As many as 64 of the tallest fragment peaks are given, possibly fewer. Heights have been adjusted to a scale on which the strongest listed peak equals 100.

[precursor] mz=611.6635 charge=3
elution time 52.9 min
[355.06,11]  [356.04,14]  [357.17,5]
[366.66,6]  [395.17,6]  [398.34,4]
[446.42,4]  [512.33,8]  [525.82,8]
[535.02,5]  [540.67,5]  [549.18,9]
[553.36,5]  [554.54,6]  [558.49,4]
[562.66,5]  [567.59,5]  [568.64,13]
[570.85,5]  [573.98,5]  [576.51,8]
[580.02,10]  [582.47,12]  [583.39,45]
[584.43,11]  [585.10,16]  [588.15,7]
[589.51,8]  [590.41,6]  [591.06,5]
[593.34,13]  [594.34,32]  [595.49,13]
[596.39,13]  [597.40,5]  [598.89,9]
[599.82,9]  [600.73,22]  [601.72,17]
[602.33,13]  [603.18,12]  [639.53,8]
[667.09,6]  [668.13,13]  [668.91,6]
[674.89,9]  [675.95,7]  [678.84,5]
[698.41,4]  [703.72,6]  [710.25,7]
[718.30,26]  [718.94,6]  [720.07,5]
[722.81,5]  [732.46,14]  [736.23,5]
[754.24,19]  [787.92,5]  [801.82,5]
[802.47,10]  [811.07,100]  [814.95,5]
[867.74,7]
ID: VLNASAIP[+15.9949]EGQFIDSKK
Probability: 65%
Measured neutral mass: 1831.969 Da
Ions assigned: 398.34 b4; 549.18 b11^2+; 639.53 y11^2+; 674.89 y12^2+; 718.30 y13^2+; 754.24 y14^2+; 811.07 y15^2+

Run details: Source species: Mus musculus. Recorded for this sample: strain: C57BL/6J; material: soleus muscle; treatment: hypergravity. The proteins had been digested by trypsin. Instrument: LTQ Orbitrap Elite. MS2 resolution: low (0.5 m/z tolerance).